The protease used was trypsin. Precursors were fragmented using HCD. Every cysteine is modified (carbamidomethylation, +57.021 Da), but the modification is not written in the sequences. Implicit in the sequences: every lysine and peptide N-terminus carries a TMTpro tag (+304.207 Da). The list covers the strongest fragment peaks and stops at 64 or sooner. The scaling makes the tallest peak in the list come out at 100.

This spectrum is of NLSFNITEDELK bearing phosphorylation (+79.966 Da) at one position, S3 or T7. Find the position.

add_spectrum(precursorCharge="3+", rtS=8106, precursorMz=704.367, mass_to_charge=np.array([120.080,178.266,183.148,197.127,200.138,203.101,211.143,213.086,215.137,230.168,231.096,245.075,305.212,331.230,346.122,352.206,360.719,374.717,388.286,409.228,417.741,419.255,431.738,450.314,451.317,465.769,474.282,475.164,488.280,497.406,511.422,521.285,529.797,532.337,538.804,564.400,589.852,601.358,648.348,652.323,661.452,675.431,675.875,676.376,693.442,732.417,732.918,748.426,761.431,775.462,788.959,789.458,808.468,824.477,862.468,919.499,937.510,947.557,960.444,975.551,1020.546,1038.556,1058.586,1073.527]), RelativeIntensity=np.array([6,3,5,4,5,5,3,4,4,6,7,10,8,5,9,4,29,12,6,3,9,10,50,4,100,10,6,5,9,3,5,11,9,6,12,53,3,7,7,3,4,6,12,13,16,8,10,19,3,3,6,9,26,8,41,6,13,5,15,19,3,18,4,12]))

The peptide is NLS[+79.9663]FNITEDELK; the site is S3. The modification must be on S3, not on T7, to fit b(5) at 960.444, y(6) at 1038.556 and b(6) at 1073.527.

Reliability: 0.99
Assignments:
  120.080 immonium F
  197.127 internal-IT-H2O
  203.101 internal-TE-CO
  213.086 internal-TE-H2O
  215.137 internal-IT
  231.096 internal-TE
  245.075 internal-ED
  305.212 tag ion
  346.122 internal-TED
  419.255 b(1)
  451.317 y(1)
  475.164 internal-TEDE
  532.337 b(2)
  564.400 y(2)
  601.358 b(3)-H3PO4
  675.431 y(3)-H2O
  693.442 y(3)
  748.426 b(4)-H3PO4
  808.468 y(4)
  862.468 b(5)-H3PO4
  919.499 y(5)-H2O
  937.510 y(5)
  960.444 b(5)
  975.551 b(6)-H3PO4
  1020.546 y(6)-H2O
  1038.556 y(6)
  1073.527 b(6)